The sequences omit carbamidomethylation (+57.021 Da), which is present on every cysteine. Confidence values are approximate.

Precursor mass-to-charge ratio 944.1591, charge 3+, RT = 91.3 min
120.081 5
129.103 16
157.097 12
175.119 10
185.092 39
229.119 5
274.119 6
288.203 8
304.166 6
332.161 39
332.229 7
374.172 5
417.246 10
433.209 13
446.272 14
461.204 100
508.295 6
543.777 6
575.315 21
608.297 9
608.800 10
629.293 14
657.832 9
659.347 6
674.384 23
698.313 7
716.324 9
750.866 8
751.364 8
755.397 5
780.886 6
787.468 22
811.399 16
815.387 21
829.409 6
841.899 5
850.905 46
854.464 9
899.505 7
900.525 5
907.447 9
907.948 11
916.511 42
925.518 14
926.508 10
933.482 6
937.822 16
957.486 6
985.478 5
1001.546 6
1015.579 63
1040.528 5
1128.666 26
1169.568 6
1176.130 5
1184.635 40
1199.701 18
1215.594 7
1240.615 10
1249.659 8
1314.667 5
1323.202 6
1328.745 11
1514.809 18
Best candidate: [Acetyl]-SGFEPASLKEEVGEEAIVELVENGKK [0.90]
Matched intensity: 37%; Backbone bonds with an ion: 12 of 25; Source protein: Myosin-9 (MYH9, P35579); Location: 39-64; Measured neutral mass: 2829.455 Da; Order taken from the database: S1-E4, P5-V12, G13-E14, G24-K26
Annotation: [(120.081, "imm(F)"), (129.103, "y(1)-H2O"), (332.229, "y(3)"), (374.172, "FEP internal"), (446.272, "y(4)"), (508.295, "y(9) 2+"), (575.315, "y(5)"), (674.384, "y(6)"), (787.468, "y(7)"), (916.511, "y(8)"), (1015.579, "y(9)"), (1128.666, "y(10)"), (1176.130, "y(22)-NH3 2+"), (1184.635, "y(22) 2+"), (1199.701, "y(11)"), (1328.745, "y(12)"), (1514.809, "y(14)")]

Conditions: Sampled organism(s): Homo sapiens. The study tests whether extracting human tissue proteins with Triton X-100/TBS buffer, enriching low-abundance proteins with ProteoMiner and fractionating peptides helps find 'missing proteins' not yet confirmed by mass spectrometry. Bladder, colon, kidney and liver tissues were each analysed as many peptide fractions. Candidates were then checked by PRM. Sample conditions: material: kidney tissue; method: LC-MS/MS, Q Exactive HF. Protein cleavage by trypsin. MS/MS fragmentation: HCD.